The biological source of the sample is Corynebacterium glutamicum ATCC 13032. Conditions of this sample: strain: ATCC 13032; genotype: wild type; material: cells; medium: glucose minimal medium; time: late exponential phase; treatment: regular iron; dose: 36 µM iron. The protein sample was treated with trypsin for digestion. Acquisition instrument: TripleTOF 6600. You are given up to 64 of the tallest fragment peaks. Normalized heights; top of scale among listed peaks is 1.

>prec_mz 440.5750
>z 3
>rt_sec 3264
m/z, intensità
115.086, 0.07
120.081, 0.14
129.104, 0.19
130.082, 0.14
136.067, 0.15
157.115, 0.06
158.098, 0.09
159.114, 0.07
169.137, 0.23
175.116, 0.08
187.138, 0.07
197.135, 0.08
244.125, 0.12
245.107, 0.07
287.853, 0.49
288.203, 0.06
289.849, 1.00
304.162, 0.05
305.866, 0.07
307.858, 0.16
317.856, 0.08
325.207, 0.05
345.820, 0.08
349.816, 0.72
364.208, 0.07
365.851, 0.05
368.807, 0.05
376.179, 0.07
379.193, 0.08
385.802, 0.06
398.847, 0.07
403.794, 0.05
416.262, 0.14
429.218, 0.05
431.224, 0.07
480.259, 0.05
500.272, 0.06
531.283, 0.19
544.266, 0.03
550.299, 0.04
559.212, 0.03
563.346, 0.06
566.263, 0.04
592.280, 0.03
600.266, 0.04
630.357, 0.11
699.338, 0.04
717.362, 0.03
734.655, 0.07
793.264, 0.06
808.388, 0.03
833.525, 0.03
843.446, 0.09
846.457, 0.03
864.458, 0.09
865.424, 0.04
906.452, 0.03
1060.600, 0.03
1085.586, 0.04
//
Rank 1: MKPVFSVDQIR (prob. 90%)
Modifications: none
Calculated mass: 1318.7067 Da
Mass error: -2.7 ppm
Matched intensity: 8%
Bond coverage: 4 of 10
Protein: Bifunctional NAD(P)H-hydrate repair enzyme Nnr (nnr, Q8NSS3)
Measured neutral mass: 1318.703 Da
Order not shown by the fragments: M1-V4, F5-S6, V7-D8, I10-R11
Matched peaks:
288.20  y2
416.26  y3
630.36  y5
864.46  y7
120.08  imm. F